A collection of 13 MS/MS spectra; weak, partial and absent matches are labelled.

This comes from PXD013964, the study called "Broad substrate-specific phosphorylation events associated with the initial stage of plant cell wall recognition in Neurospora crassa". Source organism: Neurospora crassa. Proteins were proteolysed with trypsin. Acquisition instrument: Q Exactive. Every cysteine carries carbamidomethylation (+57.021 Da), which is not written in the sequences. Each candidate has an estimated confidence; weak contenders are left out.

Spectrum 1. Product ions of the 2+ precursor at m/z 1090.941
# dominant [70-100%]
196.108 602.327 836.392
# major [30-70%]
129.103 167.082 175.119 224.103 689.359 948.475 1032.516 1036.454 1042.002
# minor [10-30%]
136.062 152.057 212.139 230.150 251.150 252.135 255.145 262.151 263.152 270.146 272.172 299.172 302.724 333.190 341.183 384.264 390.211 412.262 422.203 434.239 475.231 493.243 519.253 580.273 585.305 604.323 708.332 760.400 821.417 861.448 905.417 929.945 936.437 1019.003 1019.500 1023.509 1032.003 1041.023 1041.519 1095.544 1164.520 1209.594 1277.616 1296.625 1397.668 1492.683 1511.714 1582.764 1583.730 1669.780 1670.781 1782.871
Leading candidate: GS(ph)PPTASGALQMS(ph)PGYENTR (prob. 90%); else GSPPT(ph)ASGALQMS(ph)PGYENTR (prob. 5%)
The doubt is over which residue is modified.
Mods: phosphorylation on S2 and phosphorylation on S13; Molecular formula: C84H135N25O37P2S; Explained intensity: 29%; Species: Neurospora crassa
Ions assigned (top candidate): 175.12: y1, 224.10: b3-H3PO4, 252.14: internal-PTA-H2O, 270.15: internal-PTA, 390.21: y3, 422.20: b5-H3PO4, 493.24: b6-H3PO4, 519.25: y4, 580.27: b7-H3PO4, 708.33: b9-H3PO4, 821.42: b10-H3PO4, 836.39: y7, 905.42: y8-H3PO4, 929.95: y18-H3PO4^2, 1036.45: y9-H3PO4, 1164.52: y10-H3PO4, 1277.62: y11-H3PO4, 1492.68: y14-H3PO4

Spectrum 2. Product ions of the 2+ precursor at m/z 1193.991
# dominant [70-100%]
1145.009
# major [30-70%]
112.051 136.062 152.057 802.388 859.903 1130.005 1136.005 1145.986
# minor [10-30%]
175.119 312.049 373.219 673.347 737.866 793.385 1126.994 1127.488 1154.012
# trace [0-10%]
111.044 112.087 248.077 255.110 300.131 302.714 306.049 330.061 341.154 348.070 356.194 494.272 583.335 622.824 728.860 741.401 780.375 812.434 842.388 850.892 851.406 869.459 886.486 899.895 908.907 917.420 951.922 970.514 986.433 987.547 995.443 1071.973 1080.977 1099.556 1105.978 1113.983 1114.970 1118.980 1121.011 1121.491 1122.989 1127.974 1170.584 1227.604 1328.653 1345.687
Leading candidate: AGGNSS(ph)DDEETGAETGAGTARPTR (prob. 85%); else AGGNS(ph)SDDEETGAETGAGTARPTR (prob. 10%)
The doubt is over which residue is modified.
Mods: phosphorylation on S6; Molecular formula: C88H144N31O45P; Explained intensity: 48%; Species: Neurospora crassa
Ions assigned (top candidate): 112.09: imm. R-NH3, 175.12: y1, 300.13: b4, 356.19: y3-NH3, 373.22: y3, 583.34: y5-NH3, 622.82: y13^2, 673.35: y14^2, 728.86: y15-H2O^2, 737.87: y15^2, 741.40: y7-NH3, 793.39: y16-H2O^2, 802.39: y16^2, 812.43: y8-NH3, 850.89: y17-H2O^2, 859.90: y17^2, 869.46: y9-NH3, 886.49: y9, 908.91: y18-NH3^2, 917.42: y18^2, 951.92: y19-H3PO4^2, 970.51: y10-NH3, 987.55: y10, 995.44: y20-H3PO4^2, 1080.98: y22-H3PO4^2, 1099.56: y11-NH3, 1145.01: parent-H3PO4^2, 1170.58: y12-NH3, 1227.60: y13-NH3, 1328.65: y14-NH3, 1345.69: y14

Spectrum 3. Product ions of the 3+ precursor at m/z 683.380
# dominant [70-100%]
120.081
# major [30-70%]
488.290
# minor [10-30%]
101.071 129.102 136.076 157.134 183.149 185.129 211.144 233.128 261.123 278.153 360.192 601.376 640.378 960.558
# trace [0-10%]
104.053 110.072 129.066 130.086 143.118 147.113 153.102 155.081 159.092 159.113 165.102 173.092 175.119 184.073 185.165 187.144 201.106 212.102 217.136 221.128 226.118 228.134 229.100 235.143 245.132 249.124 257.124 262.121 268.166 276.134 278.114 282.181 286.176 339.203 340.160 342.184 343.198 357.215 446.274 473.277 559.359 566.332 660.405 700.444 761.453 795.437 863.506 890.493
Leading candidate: IATAVGAQTFQPYVLPLMK (prob. 99%)
Mods: none; Molecular formula: C96H154N22O25S; Explained intensity: 79%; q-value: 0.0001; Species: Neurospora crassa
Ions assigned: 101.07: imm. Q, 104.05: imm. M, 120.08: imm. F, 129.07: internal-GA, 129.10: y1-H2O, 130.09: y1-NH3, 136.08: imm. Y, 147.11: y1, 155.08: internal-AT-H2O, 157.13: a2, 173.09: internal-AT, 183.15: internal-LP-CO, 185.13: b2, 211.14: internal-LP, 217.14: internal-LM-CO, 221.13: internal-TF-CO, 226.12: internal-QP, 228.13: internal-AVG, 233.13: internal-PY-CO, 245.13: internal-LM, 249.12: internal-TF, 257.12: internal-GAQ, 261.12: internal-PY, 268.17: b3-H2O, 276.13: internal-FQ, 278.15: y2, 286.18: b3, 339.20: b4-H2O, 342.18: internal-PLM, 343.20: internal-ATAV, 357.22: b4, 360.19: internal-PYV, 473.28: internal-PYVL, 488.29: y4, 566.33: b7-H2O, 601.38: y5, 700.44: y6, 795.44: b9-H2O, 863.51: y7, 960.56: y8

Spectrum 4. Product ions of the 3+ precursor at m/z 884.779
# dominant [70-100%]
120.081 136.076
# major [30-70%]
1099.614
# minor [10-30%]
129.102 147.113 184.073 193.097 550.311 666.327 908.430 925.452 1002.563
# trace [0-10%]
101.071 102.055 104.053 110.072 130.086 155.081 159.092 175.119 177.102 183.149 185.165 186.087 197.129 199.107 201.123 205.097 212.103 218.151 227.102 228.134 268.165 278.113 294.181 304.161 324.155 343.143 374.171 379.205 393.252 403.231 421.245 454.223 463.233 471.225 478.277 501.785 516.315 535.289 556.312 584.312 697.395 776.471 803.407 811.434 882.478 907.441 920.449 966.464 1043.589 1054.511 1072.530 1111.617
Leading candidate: QPIVNMGQGFFGYNPPEFILNAAK (prob. 90%)
Mods: none; Molecular formula: C124H182N30O33S; Explained intensity: 74%; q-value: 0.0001; Species: Neurospora crassa
Ions assigned: 101.07: a1, 102.06: imm. E, 104.05: imm. M, 120.08: imm. F, 129.10: y1-H2O, 130.09: y1-NH3, 136.08: imm. Y, 147.11: y1, 177.10: internal-GF-CO, 186.09: internal-GQ, 199.11: internal-PE-CO, 201.12: y2-NH3, 205.10: internal-GF, 212.10: internal-NP, 218.15: y2, 227.10: internal-PE, 228.13: internal-LN, 278.11: internal-YN, 324.16: internal-PPE, 374.17: internal-PEF, 403.23: y4, 421.25: b4-NH3, 471.23: internal-PPEF, 501.79: y9^2, 516.32: y5, 535.29: b5-NH3, 550.31: y10^2, 584.31: internal-PPEFI, 666.33: b6-NH3, 697.40: internal-PPEFIL, 776.47: y7, 907.44: b9-H2O, 908.43: b9-NH3, 925.45: b9, 1002.56: y9, 1054.51: b10-H2O, 1072.53: b10, 1099.61: y10

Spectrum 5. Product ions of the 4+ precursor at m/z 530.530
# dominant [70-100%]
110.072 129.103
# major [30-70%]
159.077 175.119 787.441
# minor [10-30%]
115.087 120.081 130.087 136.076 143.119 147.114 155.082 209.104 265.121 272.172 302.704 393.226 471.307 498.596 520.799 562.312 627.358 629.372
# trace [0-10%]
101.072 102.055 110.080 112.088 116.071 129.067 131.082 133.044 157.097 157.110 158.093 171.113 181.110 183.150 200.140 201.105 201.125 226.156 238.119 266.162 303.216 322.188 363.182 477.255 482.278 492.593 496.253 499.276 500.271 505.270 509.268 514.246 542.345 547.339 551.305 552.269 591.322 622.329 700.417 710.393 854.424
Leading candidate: TGLGTSRPKT(ph)PGVSASAAKPR (prob. 90%); else TGLGTS(ph)RPKTPGVSASAAKPR (prob. 5%)
The doubt is over which residue is modified.
Mods: phosphorylation on T10; Molecular formula: C86H152N29O31P; Explained intensity: 28%; Species: Neurospora crassa
Ions assigned (top candidate): 112.09: imm. R-NH3, 131.08: a2, 157.11: y1-H2O, 158.09: y1-NH3, 159.08: b2, 175.12: y1, 272.17: y2, 471.31: y4, 505.27: y20^4, 520.80: y11^2, 542.35: y5, 562.31: y12-H3PO4^2, 629.37: y6, 700.42: y7, 787.44: y8

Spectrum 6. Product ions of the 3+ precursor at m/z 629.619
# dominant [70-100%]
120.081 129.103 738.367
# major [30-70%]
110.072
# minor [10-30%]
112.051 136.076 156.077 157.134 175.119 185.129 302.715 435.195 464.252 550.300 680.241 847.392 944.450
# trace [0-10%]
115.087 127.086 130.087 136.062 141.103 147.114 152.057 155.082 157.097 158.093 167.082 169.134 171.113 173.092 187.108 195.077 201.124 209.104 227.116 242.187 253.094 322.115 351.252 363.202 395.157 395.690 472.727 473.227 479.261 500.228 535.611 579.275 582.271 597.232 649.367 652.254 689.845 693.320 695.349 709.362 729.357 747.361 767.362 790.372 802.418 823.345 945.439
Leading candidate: DLLHAVFT(ph)PSPEAMAAH (prob. 60%); else DLLHAVFTPS(ph)PEAMAAH (prob. 30%)
The doubt is over which residue is modified.
Species: Neurospora crassa
Ions assigned (top candidate): 110.07: imm. H, 120.08: imm. F, 156.08: y1, 201.12: a2, 209.10: y2-H2O, 227.12: y2, 479.26: b4, 500.23: y5, 550.30: b5, 649.37: b6

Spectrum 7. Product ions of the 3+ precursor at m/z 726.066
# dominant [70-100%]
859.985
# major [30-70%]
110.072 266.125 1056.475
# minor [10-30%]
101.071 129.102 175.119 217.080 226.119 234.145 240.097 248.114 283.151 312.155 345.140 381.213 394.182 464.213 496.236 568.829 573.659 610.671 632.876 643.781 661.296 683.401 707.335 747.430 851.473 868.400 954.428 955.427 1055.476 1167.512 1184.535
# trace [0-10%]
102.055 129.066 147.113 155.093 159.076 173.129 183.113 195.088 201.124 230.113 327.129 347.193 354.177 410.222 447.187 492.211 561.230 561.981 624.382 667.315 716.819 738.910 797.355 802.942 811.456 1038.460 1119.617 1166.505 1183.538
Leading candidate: LSEQPQQTKPTASRPAPAIR (prob. 90%)
Mods: none; Molecular formula: C93H158N30O30; Explained intensity: 36%; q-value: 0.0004; Species: Neurospora crassa
Ions assigned: 101.07: imm. Q, 102.06: imm. E, 173.13: a2, 175.12: y1, 183.11: b2-H2O, 201.12: b2, 312.16: b3-H2O, 327.13: internal-SEQ-H2O, 345.14: internal-SEQ, 354.18: internal-QPQ, 568.83: y11^2, 624.38: y6, 632.88: y12^2, 683.40: y13^2, 738.91: y14-NH3^2, 747.43: y14^2, 802.94: y15-NH3^2, 811.46: y15^2, 851.47: y16-NH3^2, 859.99: y16^2, 1119.62: y11-NH3

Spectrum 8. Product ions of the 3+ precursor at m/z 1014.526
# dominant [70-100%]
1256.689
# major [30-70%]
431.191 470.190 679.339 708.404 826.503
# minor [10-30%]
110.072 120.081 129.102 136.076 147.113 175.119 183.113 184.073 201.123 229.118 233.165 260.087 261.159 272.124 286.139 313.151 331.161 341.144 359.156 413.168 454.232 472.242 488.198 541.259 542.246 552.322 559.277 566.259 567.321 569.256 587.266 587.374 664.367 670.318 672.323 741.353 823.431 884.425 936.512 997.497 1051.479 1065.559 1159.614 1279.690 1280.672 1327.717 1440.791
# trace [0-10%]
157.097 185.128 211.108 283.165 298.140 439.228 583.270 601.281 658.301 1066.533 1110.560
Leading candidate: EVAHEIPSQSAITADNVTLELDGVLYTR (prob. 90%)
Mods: none; Molecular formula: C132H213N35O47; Explained intensity: 25%; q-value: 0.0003; Species: Neurospora crassa
Ions assigned: 110.07: imm. H, 136.08: imm. Y, 175.12: y1, 201.12: a2, 211.11: b2-H2O, 229.12: b2, 272.12: internal-DGV, 286.14: internal-LDG, 313.15: internal-PSQ, 439.23: y3, 566.26: b5, 679.34: b6, 708.40: y6, 823.43: y7, 936.51: y8, 1065.56: y9, 1279.69: y11

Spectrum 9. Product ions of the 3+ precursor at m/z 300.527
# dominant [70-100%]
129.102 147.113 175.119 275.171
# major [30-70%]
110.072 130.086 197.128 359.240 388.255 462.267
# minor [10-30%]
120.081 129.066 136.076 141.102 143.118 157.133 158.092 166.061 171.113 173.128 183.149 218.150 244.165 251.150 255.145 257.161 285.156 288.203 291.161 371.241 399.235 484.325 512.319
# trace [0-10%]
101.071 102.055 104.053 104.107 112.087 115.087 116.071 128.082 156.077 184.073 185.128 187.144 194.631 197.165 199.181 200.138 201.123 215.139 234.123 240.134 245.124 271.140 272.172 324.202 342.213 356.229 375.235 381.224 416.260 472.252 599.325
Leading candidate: KVGGGILGAK (prob. 99%)
Mods: none; Molecular formula: C40H74N12O11; Explained intensity: 44%; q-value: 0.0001; Species: Neurospora crassa
Ions assigned: 129.10: y1-H2O, 130.09: y1-NH3, 147.11: y1, 194.63: y4^2, 200.14: y2-H2O, 201.12: y2-NH3, 218.15: y2, 257.16: y3-H2O, 271.14: internal-VGGG, 275.17: y3, 285.16: internal-GGGI, 324.20: b4-H2O, 342.21: b4, 371.24: a5, 381.22: b5-H2O, 388.26: y4, 399.24: b5, 484.33: a6, 512.32: b6

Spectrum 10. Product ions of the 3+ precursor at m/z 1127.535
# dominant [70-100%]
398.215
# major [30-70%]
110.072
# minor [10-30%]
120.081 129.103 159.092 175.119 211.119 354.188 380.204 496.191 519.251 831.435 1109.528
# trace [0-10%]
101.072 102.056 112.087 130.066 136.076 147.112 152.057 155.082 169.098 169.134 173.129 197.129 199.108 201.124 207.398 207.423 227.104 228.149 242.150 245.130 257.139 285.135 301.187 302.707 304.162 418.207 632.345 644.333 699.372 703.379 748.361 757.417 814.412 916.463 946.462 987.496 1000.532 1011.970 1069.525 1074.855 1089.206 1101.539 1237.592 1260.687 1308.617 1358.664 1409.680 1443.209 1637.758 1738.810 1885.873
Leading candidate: ARTS(ph)PPLLANWAHFTNNTAQYDQAITNER (prob. 90%); else ART(ph)SPPLLANWAHFTNNTAQYDQAITNER (prob. 10%)
The doubt is over which residue is modified.
Mods: phosphorylation on S4; Molecular formula: C144H219N44O49P; Explained intensity: 74%; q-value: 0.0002; Species: Neurospora crassa
Ions assigned (top candidate): 101.07: imm. Q, 102.06: imm. E, 110.07: imm. H, 112.09: imm. R-NH3, 120.08: imm. F, 136.08: imm. Y, 159.09: imm. W, 175.12: y1, 211.12: b2-NH3, 228.15: b2, 257.14: internal-HF-CO, 285.14: internal-HF, 304.16: y2, 398.22: b4-H3PO4, 418.21: y3, 496.19: b4, 519.25: y4, 632.35: y5, 699.37: b13-H3PO4^2, 703.38: y6, 748.36: b13^2, 814.41: y7-NH3, 831.44: y7, 916.46: b8, 946.46: y8, 987.50: b9, 1011.97: y17^2, 1101.54: b10, 1109.53: y9, 1237.59: y10, 1260.69: b12-H3PO4, 1308.62: y11, 1358.66: b12, 1409.68: y12, 1443.21: y25^2, 1637.76: y14, 1738.81: y15, 1885.87: y16

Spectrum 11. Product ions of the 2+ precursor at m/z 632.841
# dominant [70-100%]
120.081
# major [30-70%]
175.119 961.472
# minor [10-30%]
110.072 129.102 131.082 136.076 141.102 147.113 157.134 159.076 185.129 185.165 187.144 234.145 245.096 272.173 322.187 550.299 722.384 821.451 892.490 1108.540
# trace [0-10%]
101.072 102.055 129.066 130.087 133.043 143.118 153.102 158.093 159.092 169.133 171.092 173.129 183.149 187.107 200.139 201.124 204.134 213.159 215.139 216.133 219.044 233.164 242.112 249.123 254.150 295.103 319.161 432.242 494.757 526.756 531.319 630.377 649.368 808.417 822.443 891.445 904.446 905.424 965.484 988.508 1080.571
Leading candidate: VLPM(ox)FDQALSK (prob. 90%)
Mods: oxidation on M4; Molecular formula: C57H93N13O17S; Explained intensity: 30%; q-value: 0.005; Species: Neurospora crassa
Ions assigned: 101.07: imm. Q, 120.08: imm. F, 129.10: y1-H2O, 130.09: y1-NH3, 147.11: y1, 185.17: a2, 213.16: b2, 216.13: y2-H2O, 234.15: y2, 494.76: y9-CH4SO^2, 526.76: y9^2, 808.42: y7, 988.51: y9-CH4SO

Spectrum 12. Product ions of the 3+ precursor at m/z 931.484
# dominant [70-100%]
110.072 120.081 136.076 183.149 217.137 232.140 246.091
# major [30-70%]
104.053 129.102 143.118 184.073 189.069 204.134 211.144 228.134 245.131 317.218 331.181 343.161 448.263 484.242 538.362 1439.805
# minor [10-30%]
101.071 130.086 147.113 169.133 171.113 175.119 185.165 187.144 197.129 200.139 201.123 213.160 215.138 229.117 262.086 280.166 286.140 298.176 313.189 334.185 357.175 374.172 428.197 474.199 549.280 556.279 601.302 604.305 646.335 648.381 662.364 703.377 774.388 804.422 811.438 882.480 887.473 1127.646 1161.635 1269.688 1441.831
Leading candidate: MGGLDFAGGTPVHISSGAAALAYSLMLGK (prob. 90%)
Mods: none; Molecular formula: C124H198N32O37S2; Explained intensity: 43%; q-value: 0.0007; Species: Neurospora crassa
Ions assigned: 104.05: imm. M, 110.07: imm. H, 120.08: imm. F, 129.10: y1-H2O, 130.09: y1-NH3, 136.08: imm. Y, 147.11: y1, 189.07: b2, 204.13: y2, 228.13: internal-GGL, 246.09: b3, 280.17: internal-TPV-H2O, 286.14: internal-GLD, 298.18: internal-TPV, 317.22: y3, 334.19: internal-PVH, 343.16: internal-GGLD, 448.26: y4, 474.20: b5, 648.38: y6, 811.44: y7, 882.48: y8

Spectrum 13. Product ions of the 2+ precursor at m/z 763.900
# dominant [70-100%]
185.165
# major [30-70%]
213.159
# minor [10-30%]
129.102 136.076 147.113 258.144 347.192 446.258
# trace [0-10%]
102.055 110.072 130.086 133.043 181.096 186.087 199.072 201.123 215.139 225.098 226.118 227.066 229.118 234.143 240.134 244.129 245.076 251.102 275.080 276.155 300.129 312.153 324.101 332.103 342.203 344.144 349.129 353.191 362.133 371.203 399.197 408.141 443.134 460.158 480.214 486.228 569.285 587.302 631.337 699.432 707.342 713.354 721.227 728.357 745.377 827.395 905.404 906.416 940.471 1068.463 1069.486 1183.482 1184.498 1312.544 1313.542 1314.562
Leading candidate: LTDKELNNIDHSK (prob. 90%)
Mods: none; Molecular formula: C64H107N19O24; Explained intensity: 21%; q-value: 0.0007; Species: Neurospora crassa
Ions assigned: 102.06: imm. E, 110.07: imm. H, 129.10: y1-H2O, 130.09: y1-NH3, 147.11: y1, 215.14: b2, 234.14: y2, 312.15: b3-H2O, 353.19: y3-H2O, 371.20: y3, 399.20: b7-NH3^2, 486.23: y4, 569.29: b5-H2O, 587.30: b5, 707.34: y12^2, 713.35: y6, 827.40: y7, 940.47: y8